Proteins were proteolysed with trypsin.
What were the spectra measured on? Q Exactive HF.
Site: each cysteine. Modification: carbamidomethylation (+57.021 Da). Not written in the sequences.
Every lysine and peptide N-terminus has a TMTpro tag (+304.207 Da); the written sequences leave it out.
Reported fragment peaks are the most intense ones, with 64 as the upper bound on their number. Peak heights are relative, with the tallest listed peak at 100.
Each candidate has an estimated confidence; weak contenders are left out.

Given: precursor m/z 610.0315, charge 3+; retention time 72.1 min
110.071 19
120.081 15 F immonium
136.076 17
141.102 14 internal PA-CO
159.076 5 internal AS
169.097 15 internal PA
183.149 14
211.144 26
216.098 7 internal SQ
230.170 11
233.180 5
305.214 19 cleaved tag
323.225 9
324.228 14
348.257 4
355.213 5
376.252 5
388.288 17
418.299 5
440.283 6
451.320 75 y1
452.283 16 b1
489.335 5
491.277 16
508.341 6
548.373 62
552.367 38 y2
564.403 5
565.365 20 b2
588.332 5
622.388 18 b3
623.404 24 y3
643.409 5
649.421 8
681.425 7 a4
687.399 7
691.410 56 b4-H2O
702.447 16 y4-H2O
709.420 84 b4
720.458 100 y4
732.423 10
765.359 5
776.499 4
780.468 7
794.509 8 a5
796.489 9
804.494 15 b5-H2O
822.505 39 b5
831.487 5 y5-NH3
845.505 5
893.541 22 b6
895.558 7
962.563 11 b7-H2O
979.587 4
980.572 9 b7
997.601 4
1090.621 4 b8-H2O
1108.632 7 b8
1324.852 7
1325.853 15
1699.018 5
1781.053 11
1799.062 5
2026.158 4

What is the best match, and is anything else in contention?
FLGSLASQPATK
Reliability: 99%
Lower-ranked matches: none close

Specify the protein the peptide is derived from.
Acetyl-CoA acetyltransferase, mitochondrial (Acat1, P17764), residues 52 to 63.

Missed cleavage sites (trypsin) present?
None were missed.